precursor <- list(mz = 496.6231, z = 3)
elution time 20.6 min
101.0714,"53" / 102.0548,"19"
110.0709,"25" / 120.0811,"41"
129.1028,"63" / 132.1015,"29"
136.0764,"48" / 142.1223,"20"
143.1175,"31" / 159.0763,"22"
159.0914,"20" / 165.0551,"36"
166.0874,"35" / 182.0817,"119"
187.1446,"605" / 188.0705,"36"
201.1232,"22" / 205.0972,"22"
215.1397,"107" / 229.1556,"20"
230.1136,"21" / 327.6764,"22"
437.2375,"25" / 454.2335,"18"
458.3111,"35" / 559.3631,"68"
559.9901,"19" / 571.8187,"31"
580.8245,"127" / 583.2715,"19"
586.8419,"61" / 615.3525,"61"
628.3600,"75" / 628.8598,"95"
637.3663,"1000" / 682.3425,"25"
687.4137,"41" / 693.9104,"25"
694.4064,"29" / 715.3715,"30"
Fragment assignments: 132.1015 y1 | 458.3111 y4 | 559.3631 y5 | 687.4137 y6 | 586.8419 y10^2 | 637.3663 y11^2 | 693.9104 y12^2 | 215.1397 b2 | 628.3600 y11-H2O^2 | 628.8598 y11-NH3^2 | 187.1446 a2 | 230.1136 internal QT | 101.0714 imm(Q) | 102.0548 imm(E) | 694.4064 y12^2+i
Top hit: TITSREIQTAVRL
Chance of being right: 99%
Mods: none
Formula: C63H114N20O21
Precursor mass error: +0.5 ppm
Share of listed intensity explained: 71%
Backbone bonds with an ion: 7 of 12
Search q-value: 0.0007
Neutral mass: 1486.847 Da

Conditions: The sample was obtained from Homo sapiens. Recorded for this sample: material: sperm; extract: acid-extracted protamines, gel bands of protamine 1 and 2. Digestion was done with chymotrypsin. Recorded on Orbitrap Fusion Lumos.